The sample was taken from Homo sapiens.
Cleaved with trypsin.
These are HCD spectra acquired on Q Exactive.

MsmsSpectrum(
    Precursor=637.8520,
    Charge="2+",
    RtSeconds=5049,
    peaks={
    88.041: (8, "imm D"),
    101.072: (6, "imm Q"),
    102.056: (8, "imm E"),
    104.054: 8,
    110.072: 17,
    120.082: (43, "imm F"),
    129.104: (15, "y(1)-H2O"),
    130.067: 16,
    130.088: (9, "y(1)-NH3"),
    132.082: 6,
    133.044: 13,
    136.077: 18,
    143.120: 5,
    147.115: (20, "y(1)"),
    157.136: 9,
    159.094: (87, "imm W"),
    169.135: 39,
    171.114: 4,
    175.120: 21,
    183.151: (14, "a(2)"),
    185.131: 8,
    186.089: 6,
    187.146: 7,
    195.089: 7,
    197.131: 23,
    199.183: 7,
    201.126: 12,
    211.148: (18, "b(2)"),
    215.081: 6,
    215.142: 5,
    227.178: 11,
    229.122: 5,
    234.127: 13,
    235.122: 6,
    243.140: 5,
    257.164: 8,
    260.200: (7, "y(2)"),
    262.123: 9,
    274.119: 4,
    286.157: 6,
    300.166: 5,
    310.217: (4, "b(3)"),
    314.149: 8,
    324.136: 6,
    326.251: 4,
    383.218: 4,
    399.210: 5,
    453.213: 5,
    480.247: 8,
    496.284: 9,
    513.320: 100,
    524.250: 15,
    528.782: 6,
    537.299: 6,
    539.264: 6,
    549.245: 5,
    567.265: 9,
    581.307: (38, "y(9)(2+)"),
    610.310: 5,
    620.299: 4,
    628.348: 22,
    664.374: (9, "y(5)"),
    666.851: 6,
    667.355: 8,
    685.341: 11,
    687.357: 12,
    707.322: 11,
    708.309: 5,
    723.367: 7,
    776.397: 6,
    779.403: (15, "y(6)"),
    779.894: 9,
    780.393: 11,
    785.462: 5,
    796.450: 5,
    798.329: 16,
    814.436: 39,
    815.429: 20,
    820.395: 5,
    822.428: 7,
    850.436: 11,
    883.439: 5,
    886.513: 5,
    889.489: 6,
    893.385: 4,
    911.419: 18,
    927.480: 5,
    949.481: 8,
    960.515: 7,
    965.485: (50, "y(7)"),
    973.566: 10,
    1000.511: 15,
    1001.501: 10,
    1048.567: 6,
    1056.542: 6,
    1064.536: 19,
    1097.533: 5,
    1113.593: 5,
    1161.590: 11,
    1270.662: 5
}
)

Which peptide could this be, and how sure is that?
IPVWDQEFLK 99%

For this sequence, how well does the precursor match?
Theoretical m/z 637.8426; mass error +14.7 ppm.

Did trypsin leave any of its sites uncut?
Missed cleavages: none.